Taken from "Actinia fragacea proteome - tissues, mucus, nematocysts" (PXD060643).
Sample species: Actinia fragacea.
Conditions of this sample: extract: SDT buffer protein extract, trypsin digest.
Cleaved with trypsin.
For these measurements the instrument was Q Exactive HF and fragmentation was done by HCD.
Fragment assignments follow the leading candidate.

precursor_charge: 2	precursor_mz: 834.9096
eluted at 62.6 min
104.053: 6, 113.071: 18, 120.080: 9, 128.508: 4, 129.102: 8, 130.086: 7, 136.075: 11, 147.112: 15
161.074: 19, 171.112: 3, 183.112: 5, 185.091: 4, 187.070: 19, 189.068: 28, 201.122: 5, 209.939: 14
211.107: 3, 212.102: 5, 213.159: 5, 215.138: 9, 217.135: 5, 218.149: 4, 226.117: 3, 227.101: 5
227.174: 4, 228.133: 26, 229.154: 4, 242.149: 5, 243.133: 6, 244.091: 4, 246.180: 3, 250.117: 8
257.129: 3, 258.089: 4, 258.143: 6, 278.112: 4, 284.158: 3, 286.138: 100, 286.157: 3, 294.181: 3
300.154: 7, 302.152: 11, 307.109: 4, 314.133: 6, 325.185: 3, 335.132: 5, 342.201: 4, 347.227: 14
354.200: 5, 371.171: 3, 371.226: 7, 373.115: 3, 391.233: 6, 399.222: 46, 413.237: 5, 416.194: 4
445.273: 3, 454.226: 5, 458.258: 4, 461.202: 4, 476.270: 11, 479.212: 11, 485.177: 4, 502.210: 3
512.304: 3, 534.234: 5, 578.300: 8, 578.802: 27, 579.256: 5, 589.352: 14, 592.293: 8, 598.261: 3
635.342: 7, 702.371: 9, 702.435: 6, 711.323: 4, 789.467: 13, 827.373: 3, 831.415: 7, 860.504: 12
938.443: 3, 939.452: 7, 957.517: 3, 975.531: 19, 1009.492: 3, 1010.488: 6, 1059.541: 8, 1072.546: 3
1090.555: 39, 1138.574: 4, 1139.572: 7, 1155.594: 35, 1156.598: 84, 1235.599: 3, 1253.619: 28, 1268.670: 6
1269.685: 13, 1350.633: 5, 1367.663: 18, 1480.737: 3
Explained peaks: 1090.555 y10; 189.068 b2; 1253.619 y11; 161.074 a2; 975.531 y9; 1367.663 y12; 147.112 y1; 347.227 y3; 589.352 y5; 789.467 y7; 860.504 y8; 476.270 y4; 136.075 Y immonium; 302.152 b3; 129.102 y1-H2O; 130.086 y1-NH3; 702.435 y6; 104.053 M immonium; 1350.633 y12-NH3; 579.256 b5; 229.154 y2-NH3; 458.258 y4-H2O; 416.194 b4; 1072.546 y10-H2O; 1235.599 y11-H2O; 246.180 y2; 1480.737 y13; 957.517 y9-H2O
Proposed sequence: GMLNYDDASLLETVK
Reliability: almost certain
Also possible: nothing close
Modifications: none
Formula: C72H117N17O26S
Error: -1.8 ppm
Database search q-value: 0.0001
From protein: Protein LONG AFTER FAR-RED 3-like (LOC116297822, A0A6P8I2F3)
Precursor neutral mass: 1667.805 Da
Cleavage: one end was not made by the enzyme